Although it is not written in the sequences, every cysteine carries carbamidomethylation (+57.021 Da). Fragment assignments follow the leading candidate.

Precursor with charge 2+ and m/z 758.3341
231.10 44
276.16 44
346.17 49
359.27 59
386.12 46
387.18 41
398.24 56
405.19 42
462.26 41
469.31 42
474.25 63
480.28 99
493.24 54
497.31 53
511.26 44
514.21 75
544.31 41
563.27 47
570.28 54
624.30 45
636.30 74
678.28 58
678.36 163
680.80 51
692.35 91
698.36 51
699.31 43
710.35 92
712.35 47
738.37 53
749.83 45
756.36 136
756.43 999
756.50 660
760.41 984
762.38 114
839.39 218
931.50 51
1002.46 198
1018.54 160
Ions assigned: 563.27 -> y5; 710.35 -> y6 +F; 839.39 -> y7 +E; 1002.46 -> y8 +Y; 680.80 -> y11++ +DDK; 386.12 -> b3 +[Delta:H(2)C(2)]-EDD; 514.21 -> b4 +K; 346.17 -> y3-NH3; 749.83 -> precursor-NH3++
Candidate: [Delta:H(2)C(2)]-EDDKYEFAESTR
Probability: 0.70
Other contenders: anything else 0.30
Measured neutral mass: 1514.654 Da

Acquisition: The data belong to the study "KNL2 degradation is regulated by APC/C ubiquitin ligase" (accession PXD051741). Origin (species): Arabidopsis thaliana. The study asks how the kinetochore protein KNL2 is degraded in Arabidopsis and tests the role of the APC/C ubiquitin ligase. Tagged KNL2 was affinity-purified from Arabidopsis suspension cells, and the co-purified proteins were identified by gel-based LC-MS/MS to find interaction partners, including ubiquitin-pathway proteins. Sample details: extract: IgG bead affinity purification, in-gel tryptic digest. Proteins were digested with trypsin. The instrument was maXis.